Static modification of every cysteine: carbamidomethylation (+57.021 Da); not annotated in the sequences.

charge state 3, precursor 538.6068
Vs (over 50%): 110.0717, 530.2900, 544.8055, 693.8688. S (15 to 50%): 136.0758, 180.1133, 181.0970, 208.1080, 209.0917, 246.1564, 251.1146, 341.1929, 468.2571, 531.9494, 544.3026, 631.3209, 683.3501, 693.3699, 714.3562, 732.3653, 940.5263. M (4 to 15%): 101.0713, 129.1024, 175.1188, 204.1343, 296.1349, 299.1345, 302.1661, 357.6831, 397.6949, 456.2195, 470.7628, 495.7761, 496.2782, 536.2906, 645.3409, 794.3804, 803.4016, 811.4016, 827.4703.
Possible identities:
  VRPDYTAQNLDHGK (very high)
Modified residues: none
Mass error: +1.7 ppm
Matched intensity: 32%
Cleavages seen: 8 of 13
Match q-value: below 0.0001
Source protein: Small ribosomal subunit protein mS34 (MRPS34, P82930)
Neutral mass: 1612.799 Da
Peak annotations: 101.0713 is Q immonium, 110.0717 is H immonium, 129.1024 is y(1)-18, 136.0758 is Y immonium, 204.1343 is y(2), 341.1929 is y(3), 357.6831 is b(6)-18(2+), 397.6949 is y(7)-17(2+), 456.2195 is y(4), 468.2571 is b(4), 631.3209 is b(5), 683.3501 is y(6), 714.3562 is b(6)-18, 732.3653 is b(6), 794.3804 is y(7)-17, 803.4016 is b(7), 811.4016 is y(7)

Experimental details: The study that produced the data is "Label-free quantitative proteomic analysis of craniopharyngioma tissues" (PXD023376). Sample organism: Homo sapiens. The sample: material: tumor tissue; clinical group: papillary craniopharyngioma. Protein digestion was performed with trypsin. Spectra from Q Exactive Plus, fragmentation method HCD.